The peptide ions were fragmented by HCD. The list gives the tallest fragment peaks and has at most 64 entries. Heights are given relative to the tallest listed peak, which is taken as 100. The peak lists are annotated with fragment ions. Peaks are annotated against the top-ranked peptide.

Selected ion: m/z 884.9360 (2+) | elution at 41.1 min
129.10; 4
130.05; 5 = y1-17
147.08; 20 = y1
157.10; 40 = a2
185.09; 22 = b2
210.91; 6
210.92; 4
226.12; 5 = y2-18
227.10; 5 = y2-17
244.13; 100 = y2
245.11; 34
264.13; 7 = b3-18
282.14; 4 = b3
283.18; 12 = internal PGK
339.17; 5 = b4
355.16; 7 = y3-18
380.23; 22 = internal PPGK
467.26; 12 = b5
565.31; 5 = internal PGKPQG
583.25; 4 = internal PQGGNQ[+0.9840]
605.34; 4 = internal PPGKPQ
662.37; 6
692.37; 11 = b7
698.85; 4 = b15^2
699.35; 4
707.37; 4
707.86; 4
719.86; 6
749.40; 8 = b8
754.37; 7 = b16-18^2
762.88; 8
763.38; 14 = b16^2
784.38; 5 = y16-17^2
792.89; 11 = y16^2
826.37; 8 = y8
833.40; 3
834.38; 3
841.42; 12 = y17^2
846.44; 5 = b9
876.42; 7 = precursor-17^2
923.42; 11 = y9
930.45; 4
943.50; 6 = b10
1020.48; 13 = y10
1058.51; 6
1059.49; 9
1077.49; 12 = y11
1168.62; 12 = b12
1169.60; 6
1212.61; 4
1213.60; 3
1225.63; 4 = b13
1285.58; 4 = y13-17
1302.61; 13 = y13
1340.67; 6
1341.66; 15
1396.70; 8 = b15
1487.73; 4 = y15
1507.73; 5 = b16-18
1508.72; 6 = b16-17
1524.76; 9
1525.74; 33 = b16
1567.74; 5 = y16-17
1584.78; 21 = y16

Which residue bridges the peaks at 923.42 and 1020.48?
Here the gap is 97.06, a match for proline (P) with its residue mass of 97.05.

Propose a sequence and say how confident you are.
SPPGKPQGPPPQGGNQ[+0.9840]PQ
ID confidence: 95%

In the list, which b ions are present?
b2, b3, b4, b5, b7, b8, b9, b10, b12, b13, b15 and b16.

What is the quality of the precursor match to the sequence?
The calculated value is m/z 884.9343, and the resulting error is +1.9 ppm.